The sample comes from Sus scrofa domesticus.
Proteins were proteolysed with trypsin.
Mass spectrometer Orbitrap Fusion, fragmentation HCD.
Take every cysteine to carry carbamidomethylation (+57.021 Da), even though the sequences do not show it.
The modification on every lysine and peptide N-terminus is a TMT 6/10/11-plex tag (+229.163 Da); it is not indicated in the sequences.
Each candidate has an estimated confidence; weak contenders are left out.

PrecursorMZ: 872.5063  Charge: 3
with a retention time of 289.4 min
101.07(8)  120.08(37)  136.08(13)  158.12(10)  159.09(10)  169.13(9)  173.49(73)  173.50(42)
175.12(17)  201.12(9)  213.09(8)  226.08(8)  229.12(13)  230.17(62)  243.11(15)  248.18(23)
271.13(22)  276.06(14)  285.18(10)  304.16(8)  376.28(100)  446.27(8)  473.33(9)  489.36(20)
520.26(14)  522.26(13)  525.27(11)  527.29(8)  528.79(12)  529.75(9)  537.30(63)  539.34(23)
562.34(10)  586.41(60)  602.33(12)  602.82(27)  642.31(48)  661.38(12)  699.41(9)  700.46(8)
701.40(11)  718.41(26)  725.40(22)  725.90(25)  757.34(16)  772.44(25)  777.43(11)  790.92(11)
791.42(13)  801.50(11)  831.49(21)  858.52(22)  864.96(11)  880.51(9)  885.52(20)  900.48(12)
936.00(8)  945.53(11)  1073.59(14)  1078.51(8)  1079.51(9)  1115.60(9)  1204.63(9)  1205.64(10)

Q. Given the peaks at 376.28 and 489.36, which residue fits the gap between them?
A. Observed difference: 113.08. Matching residue: leucine or isoleucine (L/I). Residue mass: 113.08.

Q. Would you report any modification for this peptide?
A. None to report.

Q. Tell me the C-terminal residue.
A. Lysine, symbol K.

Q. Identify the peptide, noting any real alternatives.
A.
  AVFNGLNQMIVVELGTNPLK, very high, 99%

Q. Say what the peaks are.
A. 376.28 -> y1; 489.36 -> y2; 586.41 -> y3; 700.46 -> y4; 801.50 -> y5; 858.52 -> y6; 772.44 -> y19^3; 661.38 -> b4; 718.41 -> b5; 831.49 -> b6; 945.53 -> b7; 1073.59 -> b8; 1204.63 -> b9; 101.07 -> Imm-Q; 120.08 -> Imm-F; 230.17 -> intact tag; 1205.64 -> b9 isotope